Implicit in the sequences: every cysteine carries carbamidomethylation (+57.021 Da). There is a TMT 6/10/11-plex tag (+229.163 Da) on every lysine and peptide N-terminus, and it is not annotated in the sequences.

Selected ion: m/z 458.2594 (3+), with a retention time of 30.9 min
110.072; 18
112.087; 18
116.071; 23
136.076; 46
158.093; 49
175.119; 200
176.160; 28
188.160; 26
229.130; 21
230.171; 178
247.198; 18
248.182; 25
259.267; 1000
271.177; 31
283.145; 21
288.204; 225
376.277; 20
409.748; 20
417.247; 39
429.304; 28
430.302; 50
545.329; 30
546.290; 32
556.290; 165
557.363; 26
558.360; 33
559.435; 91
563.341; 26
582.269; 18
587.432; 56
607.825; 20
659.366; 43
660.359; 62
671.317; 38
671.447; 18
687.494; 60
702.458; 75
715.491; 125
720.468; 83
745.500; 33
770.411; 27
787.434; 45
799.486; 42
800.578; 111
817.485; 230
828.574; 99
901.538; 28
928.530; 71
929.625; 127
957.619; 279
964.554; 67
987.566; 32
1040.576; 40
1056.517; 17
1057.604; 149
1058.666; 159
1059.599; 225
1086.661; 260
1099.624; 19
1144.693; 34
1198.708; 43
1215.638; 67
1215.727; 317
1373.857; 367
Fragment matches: 817.49 is b3; 175.12 is y1; 230.17 is whole tag; 556.29 is y4; 559.44 is a1; 702.46 is b2; 964.55 is b4; 587.43 is b1; 158.09 is y1-NH3; 136.08 is imm(Y); 671.32 is y5; 229.13 is y2-NH3; 112.09 is imm(R-NH3)
Candidate: KDN[Deamidated]FYAR [confident, 99%]
Modified residues: deamidation on N3 | Elemental formula: C57[13C]8H99N13[15N]2O17 | Precursor mass error: +0.8 ppm | Share of listed intensity explained: 21% | Cleavages seen: 5 of 6 | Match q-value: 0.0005 | Organism: Bacillus subtilis

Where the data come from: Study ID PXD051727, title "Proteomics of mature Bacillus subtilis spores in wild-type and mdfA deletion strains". The sample comes from Bacillus subtilis PY79. The proteins were cleaved with trypsin. The instrument in this experiment was Orbitrap Fusion.